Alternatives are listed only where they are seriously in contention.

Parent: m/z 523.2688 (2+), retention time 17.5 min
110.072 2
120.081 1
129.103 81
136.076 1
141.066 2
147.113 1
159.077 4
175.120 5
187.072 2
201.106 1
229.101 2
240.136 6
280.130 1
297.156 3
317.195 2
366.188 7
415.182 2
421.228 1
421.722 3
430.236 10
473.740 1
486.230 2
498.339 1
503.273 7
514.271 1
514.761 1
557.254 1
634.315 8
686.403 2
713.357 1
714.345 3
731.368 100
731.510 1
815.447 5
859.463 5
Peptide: GEKPMWAAR
Match probability: 99%
Modifications: none
Calculated monoisotopic mass: 1044.5175 Da
Precursor mass error: +5.3 ppm
Matched intensity: 59%
Backbone bonds with an ion: 6 of 8
From protein: Thiamine thiazole synthase (thi4, A0A1M6K7G9)
Residues: 195-203
Observed mass: 1044.523 Da
Interpreted peaks: 159.077 [a2], 175.120 [y1], 187.072 [b2], 201.106 [internal-PM-28], 229.101 [internal-PM], 297.156 [b3-18], 317.195 [y3], 366.188 [y6(2+)], 415.182 [internal-PMW], 421.722 [y7-17(2+)], 430.236 [y7(2+)], 503.273 [y4], 557.254 [internal-PMWAA], 634.315 [y5], 714.345 [y6-17], 731.368 [y6], 859.463 [y7]

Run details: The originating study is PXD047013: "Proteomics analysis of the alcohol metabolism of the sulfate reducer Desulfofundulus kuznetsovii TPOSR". Organism(s): Desulfofundulus sp. TPOSR. Sample details: strain: TPOSR (DSM 110707); genome: GCF_011393055.1; material: cells; treatment: lactate (20 mM) as electron donor; time: mid-exponential phase. The proteins underwent trypsin digestion. Instrument: Orbitrap Exploris 480; fragmentation: HCD.